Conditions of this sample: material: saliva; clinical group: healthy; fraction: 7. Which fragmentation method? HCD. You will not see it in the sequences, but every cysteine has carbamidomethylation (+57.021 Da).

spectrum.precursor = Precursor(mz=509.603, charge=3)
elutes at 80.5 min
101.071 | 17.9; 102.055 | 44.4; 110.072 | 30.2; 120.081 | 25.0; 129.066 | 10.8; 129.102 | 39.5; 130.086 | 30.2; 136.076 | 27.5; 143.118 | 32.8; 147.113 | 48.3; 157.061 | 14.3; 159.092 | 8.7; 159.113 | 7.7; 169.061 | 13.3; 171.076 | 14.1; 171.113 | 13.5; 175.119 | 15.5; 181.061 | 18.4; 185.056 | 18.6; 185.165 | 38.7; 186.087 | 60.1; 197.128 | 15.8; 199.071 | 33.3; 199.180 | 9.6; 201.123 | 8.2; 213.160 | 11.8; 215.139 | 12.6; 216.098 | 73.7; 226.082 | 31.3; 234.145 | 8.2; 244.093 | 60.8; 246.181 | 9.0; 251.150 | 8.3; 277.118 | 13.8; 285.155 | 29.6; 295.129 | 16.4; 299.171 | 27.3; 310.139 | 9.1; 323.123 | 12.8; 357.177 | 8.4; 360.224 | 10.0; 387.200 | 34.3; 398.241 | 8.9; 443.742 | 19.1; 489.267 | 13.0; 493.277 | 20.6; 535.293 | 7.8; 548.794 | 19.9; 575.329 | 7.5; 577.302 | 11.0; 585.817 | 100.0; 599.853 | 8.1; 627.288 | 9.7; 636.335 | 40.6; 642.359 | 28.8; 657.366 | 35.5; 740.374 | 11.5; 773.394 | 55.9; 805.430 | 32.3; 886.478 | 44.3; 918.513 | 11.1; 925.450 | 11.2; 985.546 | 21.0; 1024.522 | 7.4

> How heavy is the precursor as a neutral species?
M = (m/z − 1.00728) × 3 = 1525.787 Da.

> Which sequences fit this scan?
NEIGQVLHFENVK (99%)

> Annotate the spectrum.
585.817	y10 2+
216.098	a2
244.093	b2
186.087	int(GQ)
773.394	y6
147.113	y1
102.055	imm E
886.478	y7
636.335	y5
129.102	y1-H2O
185.165	int(VL-CO)
387.200	y6 2+
143.118	int(IG-CO)
226.082	b2-H2O
130.086	y1-NH3
110.072	imm H
285.155	int(GQV)
642.359	y11 2+
299.171	int(IGQ)
120.081	imm F
985.546	y8
493.277	y8 2+
548.794	y9-NH3 2+
443.742	y7 2+
101.071	imm Q
277.118	int(FE)
171.113	int(IG)
489.267	y4
213.160	int(VL)
577.302	y10-NH3 2+
360.224	y3
246.181	y2
398.241	int(IGQV)
357.177	b3
251.150	int(LH)

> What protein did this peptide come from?
Serpin B5 (SERPINB5, P36952), residues 52 to 64.

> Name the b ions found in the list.
b2 and b3.

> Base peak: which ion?
m/z 585.817 = y10 2+; the last 10 residues (GQVLHFENVK), charge 2+.